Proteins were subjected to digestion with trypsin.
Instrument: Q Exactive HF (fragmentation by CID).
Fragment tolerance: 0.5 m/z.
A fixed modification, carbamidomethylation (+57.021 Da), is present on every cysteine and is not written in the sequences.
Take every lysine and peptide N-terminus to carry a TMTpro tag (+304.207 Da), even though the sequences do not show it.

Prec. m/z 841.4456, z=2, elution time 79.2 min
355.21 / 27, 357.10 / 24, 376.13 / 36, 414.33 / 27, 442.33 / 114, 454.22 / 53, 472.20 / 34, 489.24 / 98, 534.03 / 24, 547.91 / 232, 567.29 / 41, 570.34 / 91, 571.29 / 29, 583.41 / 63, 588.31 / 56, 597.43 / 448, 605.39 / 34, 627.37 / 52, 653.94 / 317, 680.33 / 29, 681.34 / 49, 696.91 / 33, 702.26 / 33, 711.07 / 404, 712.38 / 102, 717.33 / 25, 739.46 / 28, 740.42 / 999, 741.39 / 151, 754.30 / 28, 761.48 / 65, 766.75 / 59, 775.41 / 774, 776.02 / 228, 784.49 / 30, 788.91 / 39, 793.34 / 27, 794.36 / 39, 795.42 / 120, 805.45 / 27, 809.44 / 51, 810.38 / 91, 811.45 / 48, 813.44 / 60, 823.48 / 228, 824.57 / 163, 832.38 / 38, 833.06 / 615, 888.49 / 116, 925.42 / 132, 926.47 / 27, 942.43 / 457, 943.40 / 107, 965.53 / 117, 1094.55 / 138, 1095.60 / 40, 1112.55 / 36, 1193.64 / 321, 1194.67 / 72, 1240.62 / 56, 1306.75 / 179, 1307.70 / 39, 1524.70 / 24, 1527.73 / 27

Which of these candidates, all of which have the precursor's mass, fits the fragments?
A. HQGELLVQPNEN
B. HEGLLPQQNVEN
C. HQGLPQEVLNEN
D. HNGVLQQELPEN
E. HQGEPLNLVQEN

Which one? C, HQGLPQEVLNEN.

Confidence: 0.99
Fragment matches:
mz,ion
376.13,y3
489.24,y4
588.31,y5
717.33,y6
942.43,y8
1112.55,y10
1240.62,y11
442.33,b1
570.34,b2
627.37,b3
740.42,b4
965.53,b6
1094.55,b7
547.91,b7²⁺
1193.64,b8
597.43,b8²⁺
1306.75,b9
653.94,b9²⁺
711.07,b10²⁺
775.41,b11²⁺
472.20,y4-NH3
925.42,y8-NH3
414.33,a1
712.38,a4
809.44,a5
832.38,parent-H2O²⁺
741.39,b4 iso1
926.47,y8-NH3 iso1
943.40,y8 iso1
1194.67,b8 iso1
1307.70,b9 iso1